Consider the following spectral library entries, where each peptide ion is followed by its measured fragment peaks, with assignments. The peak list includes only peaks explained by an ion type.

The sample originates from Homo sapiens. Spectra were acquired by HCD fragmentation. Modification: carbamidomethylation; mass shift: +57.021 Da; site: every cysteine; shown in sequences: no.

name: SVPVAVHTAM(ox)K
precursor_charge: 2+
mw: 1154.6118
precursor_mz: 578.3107
mz_values: [110.072,129.102,147.112,159.112,169.133,187.107,197.128,268.164,302.148,367.232,387.200,402.233,436.737,453.263,466.228,476.248,485.262,504.293,539.291,585.284,603.287,638.356,702.352,709.394,773.392,872.467,905.520,906.524,969.514]
intensity_values: [5,16,5,77,88,9,66,36,5,7,5,10,21,25,21,6,100,10,9,8,37,6,22,52,76,9,8,9,20]
assignment: ["immonium H","y1-H2O","y1","a2","VP-CO internal","b2","VP internal","PVA internal","y5²⁺","VPVA internal","y7²⁺","y4-CH4SO","y8²⁺","y9-CH4SO²⁺","y4","y9-H2O²⁺","y9²⁺","PVAVH internal","y5-CH4SO","y5-H2O","y5","y6-CH4SO","y6","y7-CH4SO","y7","y8","y9-CH4SO","y9-CH4SO 13C","y9"]
Probability correct: 0.99

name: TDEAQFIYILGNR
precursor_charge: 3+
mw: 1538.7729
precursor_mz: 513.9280
mz_values: [120.079,136.074,158.090,175.117,189.084,200.100,217.079,230.133,245.073,249.157,261.156,272.132,277.150,289.159,316.110,346.121,346.178,399.148,417.156,442.236,444.168,459.261,527.206,545.212,572.344,674.269,692.281,718.385,735.405,787.350,805.362,848.482,968.421,995.557]
intensity_values: [65,86,3,15,3,8,15,2,10,22,2,5,9,4,3,11,88,3,12,11,4,91,8,14,55,10,28,3,100,3,12,4,4,3]
assignment: ["immonium F","immonium Y","y1-NH3","y1","a2","AQ internal","b2","y4²⁺","DE internal","IY-CO internal","FI internal","y2-NH3","IY internal","y2","DEA internal","b3","y3","b4-H2O","b4","y4-NH3","DEAQ internal","y4","b5-H2O","b5","y5","b6-H2O","b6","y6-NH3","y6","b7-H2O","b7","y7","b8","y8"]
Probability correct: 0.99